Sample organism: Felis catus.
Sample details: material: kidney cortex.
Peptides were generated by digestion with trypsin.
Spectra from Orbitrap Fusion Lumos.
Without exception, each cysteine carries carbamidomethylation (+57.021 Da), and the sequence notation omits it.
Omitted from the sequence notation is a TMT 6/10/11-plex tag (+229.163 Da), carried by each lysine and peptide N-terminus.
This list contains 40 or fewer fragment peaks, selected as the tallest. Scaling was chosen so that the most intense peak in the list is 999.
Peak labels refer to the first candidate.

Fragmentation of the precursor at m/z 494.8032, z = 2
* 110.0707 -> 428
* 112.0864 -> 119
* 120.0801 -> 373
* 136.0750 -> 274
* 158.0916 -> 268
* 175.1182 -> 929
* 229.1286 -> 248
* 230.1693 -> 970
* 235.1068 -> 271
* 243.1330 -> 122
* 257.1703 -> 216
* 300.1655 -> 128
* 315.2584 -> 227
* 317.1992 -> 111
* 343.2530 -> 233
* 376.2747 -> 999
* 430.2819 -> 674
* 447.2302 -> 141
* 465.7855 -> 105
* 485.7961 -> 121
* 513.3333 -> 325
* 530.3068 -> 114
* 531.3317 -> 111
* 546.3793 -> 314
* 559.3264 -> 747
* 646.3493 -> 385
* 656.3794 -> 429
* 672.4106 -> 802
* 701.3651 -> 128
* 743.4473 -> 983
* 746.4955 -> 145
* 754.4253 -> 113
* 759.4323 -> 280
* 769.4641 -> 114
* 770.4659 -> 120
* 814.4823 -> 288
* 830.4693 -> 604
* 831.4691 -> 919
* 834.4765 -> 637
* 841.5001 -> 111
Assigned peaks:
175.1182 y1+
646.3493 y6+
343.2530 b1+
430.2819 b2+
559.3264 b3+
672.4106 b4+
743.4473 b5+
814.4823 b6+
158.0916 y1-NH3+
229.1286 y2-NH3+
300.1655 y3-NH3+
315.2584 a1+
531.3317 a3+
485.7961 precursor-H2O++
243.1330 int(EL)
112.0864 immonium R-NH3
230.1693 cleaved tag
Plausible peptides:
- LSELAAR: secure
Error: +0.3 ppm
Bond coverage: 6 of 6